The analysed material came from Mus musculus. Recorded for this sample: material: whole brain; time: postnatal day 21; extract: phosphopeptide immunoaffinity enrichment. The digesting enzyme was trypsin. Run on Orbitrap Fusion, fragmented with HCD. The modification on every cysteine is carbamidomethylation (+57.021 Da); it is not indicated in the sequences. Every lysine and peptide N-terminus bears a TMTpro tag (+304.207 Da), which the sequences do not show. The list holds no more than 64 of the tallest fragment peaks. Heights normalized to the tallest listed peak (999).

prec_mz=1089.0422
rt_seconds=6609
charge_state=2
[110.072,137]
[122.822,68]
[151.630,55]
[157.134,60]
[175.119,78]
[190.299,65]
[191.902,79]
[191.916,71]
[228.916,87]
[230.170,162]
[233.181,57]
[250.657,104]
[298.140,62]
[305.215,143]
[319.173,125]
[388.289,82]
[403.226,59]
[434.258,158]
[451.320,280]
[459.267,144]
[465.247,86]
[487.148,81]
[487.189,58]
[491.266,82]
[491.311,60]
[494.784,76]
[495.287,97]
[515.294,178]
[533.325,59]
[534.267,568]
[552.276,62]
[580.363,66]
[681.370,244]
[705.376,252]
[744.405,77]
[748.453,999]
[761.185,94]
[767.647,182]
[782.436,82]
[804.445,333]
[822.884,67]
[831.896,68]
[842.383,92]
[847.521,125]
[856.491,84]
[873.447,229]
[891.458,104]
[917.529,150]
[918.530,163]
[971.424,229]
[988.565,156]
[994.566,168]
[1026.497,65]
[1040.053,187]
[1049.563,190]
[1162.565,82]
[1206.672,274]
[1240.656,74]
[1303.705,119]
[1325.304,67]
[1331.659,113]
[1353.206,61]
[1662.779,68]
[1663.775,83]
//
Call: CS(ph)PLEPDFVPAEK (confidence 0.99)
Explained intensity: 40% | Cleavages seen: 7 of 12 | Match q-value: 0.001 | Source protein: Proline-rich coiled-coil 2B (Prrc2b, F8WHT3) | Protein's organism: Mus musculus | Order taken from the database: S2-L4, P6-F8, P10-A11
Fragment assignments: 298.140 -> internal PAE, 305.215 -> intact tag, 451.320 -> y1, 465.247 -> b1, 534.267 -> b2-H3PO4, 580.363 -> y2, 744.405 -> b4-H3PO4, 748.453 -> y4, 842.383 -> b4, 847.521 -> y5, 873.447 -> b5-H3PO4, 971.424 -> b5, 1040.053 -> precursor-H3PO4++, 1206.672 -> y8, 1331.659 -> b9-H3PO4